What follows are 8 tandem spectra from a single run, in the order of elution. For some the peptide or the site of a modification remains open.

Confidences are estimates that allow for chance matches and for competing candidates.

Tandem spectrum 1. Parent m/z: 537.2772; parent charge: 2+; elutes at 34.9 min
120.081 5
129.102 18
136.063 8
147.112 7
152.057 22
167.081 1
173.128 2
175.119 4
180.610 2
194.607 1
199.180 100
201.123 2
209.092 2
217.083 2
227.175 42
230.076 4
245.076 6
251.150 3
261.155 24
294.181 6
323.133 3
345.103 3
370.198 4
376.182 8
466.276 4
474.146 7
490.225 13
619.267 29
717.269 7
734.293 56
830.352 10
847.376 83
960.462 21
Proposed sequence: ILIDENDNK
Match confidence: very high
Lower-ranked matches: n/a
Elemental formula: C45H76N12O18
Bond coverage: 8 of 8
Protein match: Isopentenyl-diphosphate Delta-isomerase 1 (IDI1, Q13907)
Position in protein: 22-30
Species: Homo sapiens
Ion assignments:
147.112 y1
261.155 y2
376.182 y3
490.225 y4
619.267 y5
734.293 y6
847.376 y7
960.462 y8
227.175 b2
129.102 y1-H2O
717.269 y6-NH3
830.352 y7-NH3
199.180 a2
217.083 internal DE-CO
230.076 internal ND
245.076 internal DE
474.146 internal DEND

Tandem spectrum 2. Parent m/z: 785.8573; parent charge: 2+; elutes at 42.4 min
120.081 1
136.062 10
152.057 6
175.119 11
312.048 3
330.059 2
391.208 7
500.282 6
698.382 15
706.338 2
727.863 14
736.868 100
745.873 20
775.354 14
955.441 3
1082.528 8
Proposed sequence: FSRPSMS[Phospho]PTPLDR
Match confidence: high
Lower-ranked matches: n/a
Elemental formula: C64H104N19O23PS
Bond coverage: 5 of 12
Protein match: Serine/arginine repetitive matrix protein 2 (SRRM2, Q9UQ35)
Position in protein: 2117-2129
Species: Homo sapiens
Ion assignments:
175.119 y1
500.282 y4
698.382 y6
391.208 b3
706.338 b6
1082.528 y10-H3PO4
775.354 b7-H3PO4
736.868 parent-H3PO4^2+
120.081 Imm-F

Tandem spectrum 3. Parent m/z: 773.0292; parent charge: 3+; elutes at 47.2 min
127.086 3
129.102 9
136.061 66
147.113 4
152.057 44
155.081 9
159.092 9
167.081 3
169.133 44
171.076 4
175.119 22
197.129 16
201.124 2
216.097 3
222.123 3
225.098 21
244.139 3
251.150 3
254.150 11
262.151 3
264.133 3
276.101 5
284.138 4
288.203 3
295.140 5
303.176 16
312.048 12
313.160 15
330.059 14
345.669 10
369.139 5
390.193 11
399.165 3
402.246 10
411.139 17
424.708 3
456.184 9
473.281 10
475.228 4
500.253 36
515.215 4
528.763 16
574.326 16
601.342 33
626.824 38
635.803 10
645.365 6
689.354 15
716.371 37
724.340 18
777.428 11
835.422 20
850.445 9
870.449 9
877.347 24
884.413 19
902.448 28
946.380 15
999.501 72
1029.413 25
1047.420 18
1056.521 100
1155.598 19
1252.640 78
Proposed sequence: SRS[Phospho]PPGSGASTPVGPWDQAVQR
Match confidence: high
Lower-ranked matches: n/a
Elemental formula: C95H150N31O35P
Bond coverage: 14 of 21
Protein match: Protein phosphatase Slingshot homolog 3 (SSH3, Q8TE77)
Position in protein: 7-28
Species: Homo sapiens
Ion assignments:
175.119 y1
303.176 y2
402.246 y3
473.281 y4
601.342 y5
716.371 y6
902.448 y7
999.501 y8
500.253 y8^2+
1056.521 y9
528.763 y9^2+
1155.598 y10
1252.640 y11
626.824 y11^2+
244.139 b2
411.139 b3
877.347 b9
313.160 b3-H3PO4
390.193 b9-H3PO4^2+
946.380 b10-H2O
1047.420 b11-H2O
127.086 internal PG-CO
155.081 internal PG
169.133 internal PV-CO
197.129 internal PV
216.097 internal SGA
254.150 internal PVG
284.138 internal PW
399.165 internal PWD
456.184 internal GPWD
159.092 Imm-W

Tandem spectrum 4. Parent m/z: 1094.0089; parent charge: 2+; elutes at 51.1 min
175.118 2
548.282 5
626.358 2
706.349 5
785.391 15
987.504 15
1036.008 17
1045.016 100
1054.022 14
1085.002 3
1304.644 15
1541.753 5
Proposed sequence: DYIRPAS[Phospho]PATETVPAFSER
Match confidence: high
Lower-ranked matches: n/a
Elemental formula: C93H144N25O34P
Bond coverage: 4 of 18
Protein match: Staphylococcal nuclease domain-containing protein 1 (SND1, Q7KZF4)
Position in protein: 420-438
Species: Homo sapiens
Ion assignments:
175.118 y1
706.349 y6
1304.644 y12
548.282 b4
1541.753 y15-H3PO4
987.504 y18-H3PO4^2+
785.391 b7-H3PO4
1045.016 parent-H3PO4^2+
1085.002 parent-H2O^2+

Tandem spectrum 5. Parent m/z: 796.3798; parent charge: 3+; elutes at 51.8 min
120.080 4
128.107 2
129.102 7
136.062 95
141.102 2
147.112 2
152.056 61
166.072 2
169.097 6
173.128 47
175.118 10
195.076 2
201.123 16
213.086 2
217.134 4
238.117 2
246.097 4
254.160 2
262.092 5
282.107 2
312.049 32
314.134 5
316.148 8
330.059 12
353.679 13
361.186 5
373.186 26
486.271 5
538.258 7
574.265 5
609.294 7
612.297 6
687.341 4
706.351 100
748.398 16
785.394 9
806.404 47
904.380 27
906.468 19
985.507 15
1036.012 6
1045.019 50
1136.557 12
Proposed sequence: TVDYIRPAS[Phospho]PATETVPAFSER
Match confidence: very high
Lower-ranked matches: n/a
Elemental formula: C102H160N27O37P
Bond coverage: 9 of 20
Protein match: Staphylococcal nuclease domain-containing protein 1 (SND1, Q7KZF4)
Position in protein: 418-438
Species: Homo sapiens
Ion assignments:
175.118 y1
538.258 y4
609.294 y5
706.351 y6
353.679 y6^2+
906.468 y8
1136.557 y10
201.123 b2
316.148 b3
748.398 b6
373.186 y3-H2O
687.341 y13-H3PO4^2+
1045.019 y19-H3PO4^2+
985.507 b9-H3PO4
173.128 a2
141.102 internal PA-CO
169.097 internal PA
254.160 internal RP
120.080 Imm-F

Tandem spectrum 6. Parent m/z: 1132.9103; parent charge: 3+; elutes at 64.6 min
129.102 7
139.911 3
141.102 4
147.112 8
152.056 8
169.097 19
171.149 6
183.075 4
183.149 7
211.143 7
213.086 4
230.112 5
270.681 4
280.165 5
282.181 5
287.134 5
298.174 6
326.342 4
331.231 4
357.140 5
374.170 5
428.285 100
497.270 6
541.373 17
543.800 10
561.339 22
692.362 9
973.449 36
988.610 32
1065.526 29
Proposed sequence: KSEAEDLAEPLSSTEGVAPLSQAPS[Phospho]PLAIPAIK
Match confidence: low
Lower-ranked matches: n/a
Ion assignments:
147.112 y1
331.231 y3
428.285 y4
541.373 y5
543.800 y10^2+
973.449 b9
129.102 y1-H2O
988.610 y10-H3PO4
141.102 internal AP-CO
169.097 internal AP
183.149 internal PL-CO
211.143 internal PL
280.165 internal PLS-H2O
282.181 internal APL
287.134 internal SQA
298.174 internal PLS
497.270 internal PLSQA

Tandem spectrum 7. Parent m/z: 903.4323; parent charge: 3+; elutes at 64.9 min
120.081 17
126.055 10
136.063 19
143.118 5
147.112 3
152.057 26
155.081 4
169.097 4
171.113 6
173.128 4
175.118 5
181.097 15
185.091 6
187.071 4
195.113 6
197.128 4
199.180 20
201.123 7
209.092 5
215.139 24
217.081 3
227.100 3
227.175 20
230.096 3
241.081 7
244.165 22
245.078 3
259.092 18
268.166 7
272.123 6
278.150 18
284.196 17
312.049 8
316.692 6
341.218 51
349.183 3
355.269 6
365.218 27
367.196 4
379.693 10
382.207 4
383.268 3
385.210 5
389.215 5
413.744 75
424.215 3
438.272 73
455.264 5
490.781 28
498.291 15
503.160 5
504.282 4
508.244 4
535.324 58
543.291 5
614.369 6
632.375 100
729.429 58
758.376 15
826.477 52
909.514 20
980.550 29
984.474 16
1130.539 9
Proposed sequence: LLGVDLGSMDEEEEIAT[Phospho]PPPPPPPK
Match confidence: very high
Lower-ranked matches: n/a
Elemental formula: C117H187N26O43PS
Bond coverage: 13 of 24
Protein match: Stress-induced-phosphoprotein 1 (STIP1, P31948)
Position in protein: 182-206
Species: Homo sapiens
Ion assignments:
147.112 y1
244.165 y2
341.218 y3
171.113 y3^2+
438.272 y4
535.324 y5
268.166 y5^2+
632.375 y6
316.692 y6^2+
729.429 y7
365.218 y7^2+
826.477 y8
413.744 y8^2+
227.175 b2
284.196 b3
383.268 b4
498.291 b5
1130.539 b11
909.514 y9-H3PO4
455.264 y9-H3PO4^2+
980.550 y10-H3PO4
490.781 y10-H3PO4^2+
199.180 a2
355.269 a4
195.113 internal PP
217.081 internal DE-CO
241.081 internal EE-H2O
245.078 internal DE
259.092 internal EE
272.123 internal GVD
385.210 internal LGVD
389.215 internal PPPP
503.160 internal DEEE

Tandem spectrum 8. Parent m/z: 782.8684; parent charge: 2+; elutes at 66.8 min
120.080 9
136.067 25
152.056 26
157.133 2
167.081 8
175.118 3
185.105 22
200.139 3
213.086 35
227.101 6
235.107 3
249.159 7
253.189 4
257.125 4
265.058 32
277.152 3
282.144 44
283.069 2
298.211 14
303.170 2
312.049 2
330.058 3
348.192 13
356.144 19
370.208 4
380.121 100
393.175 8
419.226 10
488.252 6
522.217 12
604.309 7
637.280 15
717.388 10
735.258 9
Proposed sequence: LALYAGQLPEEPS[Phospho]P
Match confidence: high
Lower-ranked matches: n/a
Elemental formula: C68H106N15O25P
Bond coverage: 5 of 13
Protein match: Tyrosine-protein phosphatase non-receptor type 7 (PTPN7, P35236)
Position in protein: 347-360
Species: Homo sapiens
Ion assignments:
283.069 y2
380.121 y3
735.258 y6
298.211 b3
717.388 b7
265.058 y2-H2O
282.144 y3-H3PO4
637.280 y6-H3PO4
157.133 a2
227.101 internal PE
235.107 internal YA
249.159 internal LY-CO
257.125 internal AGQ
277.152 internal LY
348.192 internal ALY
356.144 internal PEE
370.208 internal AGQL
419.226 internal ALYA

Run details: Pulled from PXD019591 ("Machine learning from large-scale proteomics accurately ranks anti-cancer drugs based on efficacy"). Origin (species): Homo sapiens. The sample: material: cancer cell line. Digestion enzyme: trypsin. Tandem mass spectra were obtained on Q Exactive Plus.